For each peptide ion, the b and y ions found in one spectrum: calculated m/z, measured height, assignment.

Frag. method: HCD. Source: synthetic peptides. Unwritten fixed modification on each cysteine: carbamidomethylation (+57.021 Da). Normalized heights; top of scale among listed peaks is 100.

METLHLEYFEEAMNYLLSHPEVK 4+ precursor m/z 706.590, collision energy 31
147.113 | 17 = y1;
246.181 | 41 = y2;
261.090 | 33 = b2;
472.277 | 92 = y4;
543.303 | 28 = y9 2+;
600.325 | 20 = y10 2+;
609.336 | 44 = y5;
665.845 | 47 = y11 2+;
696.367 | 79 = y6;
701.363 | 49 = y12 2+;
711.816 | 28 = b11 2+;
725.365 | 22 = b6;
765.885 | 76 = y13 2+;
783.712 | 13 = y19 3+;
809.452 | 100 = y7;
821.407 | 25 = y20 3+;
830.406 | 52 = y14 2+;
854.408 | 75 = b7;
855.089 | 35 = y21 3+;
898.104 | 30 = y22 3+;
903.940 | 25 = y15 2+;
922.536 | 86 = y8;
985.472 | 19 = y16 2+;
1017.471 | 81 = b8;
1085.599 | 37 = y9;
1164.539 | 38 = b9;
1199.642 | 33 = y10;
1293.582 | 16 = b10;
1422.625 | 14 = b11

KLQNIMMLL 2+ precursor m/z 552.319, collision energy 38
132.102 | 77 = y1;
245.186 | 42 = y2;
484.288 | 24 = b4;
597.372 | 100 = b5;
728.412 | 88 = b6;
859.453 | 63 = b7

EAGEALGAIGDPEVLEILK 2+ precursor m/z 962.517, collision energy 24
258.108 | 17 = b3;
260.197 | 12 = y2;
387.151 | 10 = b4;
458.188 | 16 = b5;
502.324 | 7 = y4;
571.272 | 26 = b6;
615.408 | 9 = y5;
628.294 | 10 = b7;
699.331 | 41 = b8;
812.415 | 34 = b9;
940.571 | 33 = y8;
1055.598 | 21 = y9;
1112.620 | 100 = y10;
1225.704 | 44 = y11;
1296.741 | 17 = y12;
1353.762 | 71 = y13;
1466.846 | 21 = y14

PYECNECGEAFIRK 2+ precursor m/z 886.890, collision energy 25
261.123 | 29 = b2;
303.214 | 28 = y2;
390.166 | 41 = b3;
416.298 | 16 = y3;
550.197 | 14 = b4;
563.366 | 21 = y4;
634.404 | 26 = y5;
664.240 | 6 = b5;
692.311 | 22 = y11 2+;
756.832 | 100 = y12 2+;
763.446 | 5 = y6;
793.282 | 28 = b6;
813.837 | 58 = b13 2+;
820.468 | 26 = y7;
838.364 | 65 = y13 2+;
953.313 | 7 = b7;
980.498 | 48 = y8;
1109.541 | 20 = y9;
1139.377 | 18 = b9;
1210.414 | 10 = b10;
1223.584 | 27 = y10;
1357.482 | 12 = b11;
1383.614 | 51 = y11;
1470.566 | 14 = b12;
1512.657 | 31 = y12;
1675.720 | 4 = y13

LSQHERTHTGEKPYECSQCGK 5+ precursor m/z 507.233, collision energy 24
147.113 | 10 = y1;
201.123 | 28 = b2;
204.134 | 11 = y2;
290.131 | 10 = y5 2+;
330.502 | 8 = b8 3+;
364.165 | 76 = y3;
370.147 | 15 = y6 2+;
492.223 | 47 = y4;
495.249 | 53 = b8 2+;
515.222 | 28 = y13 3+;
555.609 | 14 = b14 3+;
579.255 | 100 = y5;
598.624 | 33 = b15 3+;
651.967 | 30 = b16 3+;
680.978 | 37 = b17 3+;
721.806 | 22 = y12 2+;
723.664 | 15 = b18 3+;
735.325 | 14 = y18 3+;
739.286 | 28 = y6

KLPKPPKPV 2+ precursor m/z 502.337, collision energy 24
118.086 | 1 = y1;
215.139 | 26 = y2;
242.186 | 31 = b2;
339.239 | 1 = b3;
381.747 | 26 = y7 2+;
395.271 | 3 = b7 2+;
438.289 | 12 = y8 2+;
443.797 | 4 = b8 2+;
467.334 | 3 = b4;
537.340 | 14 = y5;
661.440 | 2 = b6;
665.434 | 2 = y6;
762.487 | 100 = y7;
789.535 | 23 = b7;
875.571 | 13 = y8

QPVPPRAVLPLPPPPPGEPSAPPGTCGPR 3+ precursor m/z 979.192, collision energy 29
175.119 | 12 = y1;
226.119 | 6 = b2;
325.187 | 9 = b3;
421.203 | 6 = y8 2+;
584.864 | 10 = b11 2+;
633.390 | 13 = b12 2+;
681.916 | 7 = b13 2+;
738.849 | 55 = y15 2+;
787.375 | 100 = y16 2+;
835.901 | 55 = y17 2+;
841.398 | 11 = y8;
884.428 | 90 = y18 2+;
912.436 | 8 = y9;
1096.520 | 17 = y11;
1168.720 | 96 = b11;
1265.773 | 8 = b12;
1379.637 | 16 = y14;
1476.690 | 21 = y15;
1573.743 | 20 = y16;
1670.796 | 9 = y17

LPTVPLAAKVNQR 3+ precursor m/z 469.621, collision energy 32
175.119 | 5 = y1;
211.144 | 12 = b2;
258.648 | 1 = y4 2+;
303.178 | 1 = y2;
312.192 | 3 = b3;
322.696 | 2 = y5 2+;
358.214 | 3 = y6 2+;
393.733 | 7 = y7 2+;
411.260 | 1 = b4;
417.220 | 6 = y3;
450.275 | 5 = y8 2+;
498.801 | 100 = y9 2+;
508.313 | 1 = b5;
516.289 | 12 = y4;
548.335 | 19 = y10 2+;
598.859 | 16 = y11 2+;
644.384 | 6 = y5;
647.385 | 13 = y12 2+;
715.421 | 6 = y6;
786.458 | 8 = y7;
899.542 | 2 = y8;
996.595 | 13 = y9

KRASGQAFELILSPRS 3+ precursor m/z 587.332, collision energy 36
106.050 | 5 = y1;
250.651 | 1 = b5 2+;
262.151 | 2 = y2;
280.164 | 2 = y5 2+;
285.203 | 2 = b2;
314.680 | 5 = b6 2+;
336.706 | 3 = y6 2+;
350.198 | 12 = b7 2+;
359.204 | 19 = y3;
423.733 | 12 = b8 2+;
443.272 | 1 = b4;
446.236 | 55 = y4;
457.769 | 3 = y8 2+;
488.254 | 35 = b9 2+;
531.303 | 7 = y9 2+;
544.796 | 30 = b10 2+;
559.320 | 100 = y5;
601.338 | 7 = b11 2+;
628.353 | 11 = b6;
657.880 | 2 = b12 2+;
659.362 | 1 = y12 2+;
672.404 | 55 = y6;
699.390 | 19 = b7;
701.396 | 3 = b13 2+;
785.488 | 30 = y7;
816.447 | 2 = y15 2+;
846.458 | 6 = b8;
914.531 | 15 = y8;
975.501 | 16 = b9;
1061.599 | 5 = y9;
1088.585 | 8 = b10;
1201.669 | 1 = b11

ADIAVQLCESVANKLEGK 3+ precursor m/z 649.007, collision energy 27
147.113 | 11 = y1;
187.071 | 9 = b2;
204.134 | 11 = y2;
300.155 | 30 = b3;
333.177 | 4 = y3;
371.193 | 23 = b4;
446.261 | 4 = y4;
470.261 | 8 = b5;
598.320 | 3 = b6;
617.808 | 11 = y11 2+;
674.350 | 26 = y12 2+;
738.380 | 50 = y13 2+;
759.436 | 5 = y7;
787.914 | 72 = y14 2+;
823.433 | 100 = y15 2+;
858.504 | 3 = y8;
879.975 | 22 = y16 2+;
937.488 | 7 = y17 2+;
945.536 | 3 = y9;
1074.579 | 4 = y10;
1234.610 | 6 = y11